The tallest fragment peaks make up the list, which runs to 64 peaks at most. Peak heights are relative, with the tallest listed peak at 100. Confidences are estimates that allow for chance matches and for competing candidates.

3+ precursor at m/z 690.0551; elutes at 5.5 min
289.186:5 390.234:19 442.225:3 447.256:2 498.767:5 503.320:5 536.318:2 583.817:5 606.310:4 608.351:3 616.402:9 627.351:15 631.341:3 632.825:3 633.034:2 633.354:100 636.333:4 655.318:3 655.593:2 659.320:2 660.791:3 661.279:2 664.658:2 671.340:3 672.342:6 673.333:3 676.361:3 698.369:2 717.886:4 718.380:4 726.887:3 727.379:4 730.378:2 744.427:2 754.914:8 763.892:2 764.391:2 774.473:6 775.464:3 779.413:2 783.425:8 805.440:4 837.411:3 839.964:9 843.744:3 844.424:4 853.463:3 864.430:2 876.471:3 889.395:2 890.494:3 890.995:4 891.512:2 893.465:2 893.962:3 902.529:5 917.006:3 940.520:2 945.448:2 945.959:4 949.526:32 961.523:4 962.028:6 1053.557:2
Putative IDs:
- GIPQ[+0.9840]ETLIEALQSAILTAAK (medium, 80%)
Marked peaks:
- 289.186: y3
- 390.234: y4
- 503.320: y5
- 608.351: y12(2+)
- 616.402: y6
- 633.354: y18(3+)
- 774.473: y8
- 853.463: b8
- 902.529: y9
- 940.520: y18-H2O(2+)
- 949.526: y18(2+)
- 1053.557: b10

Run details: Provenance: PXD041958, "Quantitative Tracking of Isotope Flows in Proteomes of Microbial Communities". Conditions of this sample: organism: acid mine drainage microbial community; material: biofilm; time: time point 0; setting: laboratory bioreactor, 40 °C, aerobic. Digestion was done with trypsin. Mass spectrometer LTQ Orbitrap Velos, fragmentation CID.